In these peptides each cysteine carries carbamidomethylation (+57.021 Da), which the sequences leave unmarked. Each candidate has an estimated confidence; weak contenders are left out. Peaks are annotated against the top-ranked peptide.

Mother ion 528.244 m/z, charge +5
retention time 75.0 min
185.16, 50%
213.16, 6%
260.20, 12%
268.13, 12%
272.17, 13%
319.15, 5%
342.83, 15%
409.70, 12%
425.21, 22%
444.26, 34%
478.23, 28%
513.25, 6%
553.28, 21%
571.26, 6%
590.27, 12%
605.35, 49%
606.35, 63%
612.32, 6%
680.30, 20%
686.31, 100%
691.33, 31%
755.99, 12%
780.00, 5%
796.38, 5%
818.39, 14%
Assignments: y3 +SYR = 425.21, y4 +Q = 553.28, y7 +GAH = 818.39, y7++ = 409.70, y8++ +H = 478.23, y8+++ = 319.15, y9+++ +A = 342.83, y10++ +D = 571.26, y12++ +SM = 680.30, y19+++ = 755.99, b10++ = 590.27, y4-H2O++ = 268.13
Peptide call: KATADYYTHQVSMDAHGAHQSYR
Estimated probability: 0.90
Molecular formula: C113H165N35O37S; Theoretical neutral mass: 2636.1826 Da; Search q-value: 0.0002; From protein: Gluconate 2-dehydrogenase flavoprotein subunit (PP_3383, Q88HH5); Species: Pseudomonas putida; Neutral mass: 2636.184 Da

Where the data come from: Sample species: Pseudomonas putida KT2440. Recorded for this sample: strain: PaW85 (KT2440 isogenic); material: whole cells; genotype: truA deletion; medium: M9 glucose + casamino acids; time: mid-log phase. Digestion protease: trypsin. Instrument of acquisition: LTQ Orbitrap XL.